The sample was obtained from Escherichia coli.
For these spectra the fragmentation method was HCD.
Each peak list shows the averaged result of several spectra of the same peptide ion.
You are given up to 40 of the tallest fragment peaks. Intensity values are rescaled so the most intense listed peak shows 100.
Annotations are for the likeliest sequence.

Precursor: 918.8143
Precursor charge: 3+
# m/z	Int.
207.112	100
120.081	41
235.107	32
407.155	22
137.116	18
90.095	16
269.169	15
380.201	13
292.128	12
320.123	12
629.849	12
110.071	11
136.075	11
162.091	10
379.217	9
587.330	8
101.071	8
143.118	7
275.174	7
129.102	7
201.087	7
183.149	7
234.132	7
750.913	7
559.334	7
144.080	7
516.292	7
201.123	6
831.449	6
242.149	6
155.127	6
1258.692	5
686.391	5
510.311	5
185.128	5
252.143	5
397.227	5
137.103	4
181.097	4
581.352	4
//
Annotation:
imm(Q): 101.071
imm(H): 110.071
imm(F): 120.081
y1-H2O: 129.102
int(AL): 185.128
int(EA): 201.087
int(IS): 201.123
a2: 207.112
b2: 235.107
int(LQ): 242.149
b3: 292.128
int(FGD): 320.123
b4: 407.155
y13-H2O^2: 686.391
Proposed sequence: SFGDIPLVH[+57.0215]GM[+57.0215]PFISGIGIEALQNK
How sure: long shot, 30%
Next best: SFGDIPLVHGM[+57.0215]PFISGIGIE[+57.0215]ALQNK - long shot, 10%; SFGDIPLVH[+57.0215]GMPFISGIGIE[+57.0215]ALQNK - long shot, 5%; SFGDIPLVHGM[+57.0215]PFISGIGIEALQNK[+57.0215] - long shot, 5%
Localization is not certain.